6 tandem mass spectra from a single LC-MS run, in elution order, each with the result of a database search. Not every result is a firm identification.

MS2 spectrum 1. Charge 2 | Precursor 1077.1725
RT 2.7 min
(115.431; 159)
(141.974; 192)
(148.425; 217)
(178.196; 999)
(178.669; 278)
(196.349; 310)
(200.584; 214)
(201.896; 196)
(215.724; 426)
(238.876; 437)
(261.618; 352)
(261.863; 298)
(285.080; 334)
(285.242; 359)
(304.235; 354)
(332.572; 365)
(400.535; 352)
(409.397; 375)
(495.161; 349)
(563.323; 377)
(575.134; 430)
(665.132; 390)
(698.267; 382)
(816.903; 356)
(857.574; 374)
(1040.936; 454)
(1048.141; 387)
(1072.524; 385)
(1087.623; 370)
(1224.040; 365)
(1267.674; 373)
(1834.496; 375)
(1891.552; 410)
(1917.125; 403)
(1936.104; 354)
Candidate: no reliable match

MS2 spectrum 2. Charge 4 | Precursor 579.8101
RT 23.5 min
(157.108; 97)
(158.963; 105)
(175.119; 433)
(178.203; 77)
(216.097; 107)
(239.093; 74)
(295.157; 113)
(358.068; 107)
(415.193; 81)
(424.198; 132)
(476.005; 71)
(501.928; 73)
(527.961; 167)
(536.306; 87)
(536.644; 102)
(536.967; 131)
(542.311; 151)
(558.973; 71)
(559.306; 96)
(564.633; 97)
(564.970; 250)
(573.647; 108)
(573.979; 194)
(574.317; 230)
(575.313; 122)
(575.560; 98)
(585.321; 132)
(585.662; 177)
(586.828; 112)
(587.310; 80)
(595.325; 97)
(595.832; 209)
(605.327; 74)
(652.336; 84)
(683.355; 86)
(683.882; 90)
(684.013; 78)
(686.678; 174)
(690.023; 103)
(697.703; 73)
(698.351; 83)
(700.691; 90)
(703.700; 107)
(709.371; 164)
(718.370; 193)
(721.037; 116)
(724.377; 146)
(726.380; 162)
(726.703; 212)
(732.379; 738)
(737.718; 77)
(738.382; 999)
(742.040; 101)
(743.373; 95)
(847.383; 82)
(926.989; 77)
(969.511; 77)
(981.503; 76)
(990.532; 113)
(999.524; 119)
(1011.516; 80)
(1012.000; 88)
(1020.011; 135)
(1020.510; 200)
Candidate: no confident match

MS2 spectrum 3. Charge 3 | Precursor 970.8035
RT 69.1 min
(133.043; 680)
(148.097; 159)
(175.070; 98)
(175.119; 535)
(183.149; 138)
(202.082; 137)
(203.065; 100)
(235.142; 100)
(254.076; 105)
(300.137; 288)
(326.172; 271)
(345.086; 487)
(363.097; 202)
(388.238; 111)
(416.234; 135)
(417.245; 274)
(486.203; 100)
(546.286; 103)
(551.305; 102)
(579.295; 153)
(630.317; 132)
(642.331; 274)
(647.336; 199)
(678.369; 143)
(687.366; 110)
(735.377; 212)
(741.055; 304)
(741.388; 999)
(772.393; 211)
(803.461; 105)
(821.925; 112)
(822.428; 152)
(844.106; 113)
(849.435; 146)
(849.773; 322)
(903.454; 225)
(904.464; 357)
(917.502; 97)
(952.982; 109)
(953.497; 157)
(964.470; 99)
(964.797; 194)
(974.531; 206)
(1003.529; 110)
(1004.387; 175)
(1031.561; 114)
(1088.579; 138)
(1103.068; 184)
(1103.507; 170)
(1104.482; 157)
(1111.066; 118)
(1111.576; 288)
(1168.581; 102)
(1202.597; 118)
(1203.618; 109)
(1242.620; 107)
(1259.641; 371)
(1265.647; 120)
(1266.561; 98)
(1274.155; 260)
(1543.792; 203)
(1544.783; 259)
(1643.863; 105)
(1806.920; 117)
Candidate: none found

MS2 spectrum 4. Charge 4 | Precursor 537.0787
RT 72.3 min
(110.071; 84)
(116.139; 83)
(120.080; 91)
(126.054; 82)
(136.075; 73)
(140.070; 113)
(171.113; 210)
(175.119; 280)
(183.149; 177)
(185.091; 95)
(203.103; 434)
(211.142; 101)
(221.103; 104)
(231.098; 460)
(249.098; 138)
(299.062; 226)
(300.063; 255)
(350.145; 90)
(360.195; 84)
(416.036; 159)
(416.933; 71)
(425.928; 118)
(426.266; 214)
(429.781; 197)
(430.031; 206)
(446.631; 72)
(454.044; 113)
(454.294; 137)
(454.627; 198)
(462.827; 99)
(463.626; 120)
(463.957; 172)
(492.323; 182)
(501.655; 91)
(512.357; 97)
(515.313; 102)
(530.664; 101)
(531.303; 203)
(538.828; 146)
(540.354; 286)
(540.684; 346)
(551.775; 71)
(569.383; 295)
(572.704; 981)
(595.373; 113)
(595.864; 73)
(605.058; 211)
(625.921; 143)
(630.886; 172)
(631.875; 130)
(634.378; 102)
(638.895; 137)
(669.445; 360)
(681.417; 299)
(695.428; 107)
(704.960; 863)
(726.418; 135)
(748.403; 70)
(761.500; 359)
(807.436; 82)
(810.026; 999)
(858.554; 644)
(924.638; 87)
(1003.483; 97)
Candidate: none found

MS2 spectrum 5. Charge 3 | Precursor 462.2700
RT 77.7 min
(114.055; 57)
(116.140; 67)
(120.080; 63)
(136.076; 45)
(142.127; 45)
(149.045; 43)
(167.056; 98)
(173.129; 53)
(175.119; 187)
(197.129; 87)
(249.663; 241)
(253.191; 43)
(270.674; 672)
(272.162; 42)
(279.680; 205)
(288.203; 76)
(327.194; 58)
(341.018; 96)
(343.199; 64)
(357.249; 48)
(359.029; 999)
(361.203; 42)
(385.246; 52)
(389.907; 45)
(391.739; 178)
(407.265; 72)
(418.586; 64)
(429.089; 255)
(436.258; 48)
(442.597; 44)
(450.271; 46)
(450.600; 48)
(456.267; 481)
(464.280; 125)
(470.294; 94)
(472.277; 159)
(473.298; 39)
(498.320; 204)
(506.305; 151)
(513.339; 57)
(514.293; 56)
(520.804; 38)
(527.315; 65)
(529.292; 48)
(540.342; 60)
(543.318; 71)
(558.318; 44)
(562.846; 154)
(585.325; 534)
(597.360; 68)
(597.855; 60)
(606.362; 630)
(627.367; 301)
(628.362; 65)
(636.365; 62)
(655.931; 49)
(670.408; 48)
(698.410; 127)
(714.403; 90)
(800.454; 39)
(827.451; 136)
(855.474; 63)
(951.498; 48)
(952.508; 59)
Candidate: no reliable match

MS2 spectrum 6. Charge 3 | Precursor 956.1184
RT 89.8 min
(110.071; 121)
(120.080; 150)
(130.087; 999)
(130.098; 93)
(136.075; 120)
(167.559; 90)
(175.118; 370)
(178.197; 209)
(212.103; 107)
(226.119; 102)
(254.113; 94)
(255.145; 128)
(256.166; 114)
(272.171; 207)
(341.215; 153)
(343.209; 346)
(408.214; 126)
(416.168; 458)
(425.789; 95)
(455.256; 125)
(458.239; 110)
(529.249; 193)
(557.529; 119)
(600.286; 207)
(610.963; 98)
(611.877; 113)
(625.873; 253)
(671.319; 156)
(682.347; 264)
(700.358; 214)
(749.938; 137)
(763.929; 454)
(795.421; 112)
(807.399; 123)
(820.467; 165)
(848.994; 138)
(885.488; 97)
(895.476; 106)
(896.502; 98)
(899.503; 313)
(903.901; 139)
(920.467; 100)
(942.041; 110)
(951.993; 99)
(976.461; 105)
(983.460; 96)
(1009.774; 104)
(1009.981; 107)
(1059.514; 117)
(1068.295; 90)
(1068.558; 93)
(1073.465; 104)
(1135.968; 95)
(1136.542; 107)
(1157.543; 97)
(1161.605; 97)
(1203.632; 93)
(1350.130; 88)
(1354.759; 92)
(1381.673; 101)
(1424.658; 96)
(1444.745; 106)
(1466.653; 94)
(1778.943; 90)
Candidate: unknown

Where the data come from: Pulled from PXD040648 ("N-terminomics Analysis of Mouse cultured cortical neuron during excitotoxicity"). The biological material was derived from Mus musculus. RIPA lysates, acetone precipitation, reduction/alkylation, light/heavy formaldehyde dimethylation, 1:1 mixing, trypsin digestion, polyglycerol-aldehyde negative selection of N-terminal peptides (TAILS), SDB-RPS desalting, fractionation, LC-MS/MS on LTQ-Orbitrap. Recorded for this sample: strain: C57BL/6; material: primary cortical neurons (embryonic, 7 days in vitro); medium: neurobasal medium with B27; extract: N-terminal peptide enrichment (TAILS); fraction: fraction 2. Protease used: trypsin. How were the spectra acquired? On LTQ Orbitrap, using HCD.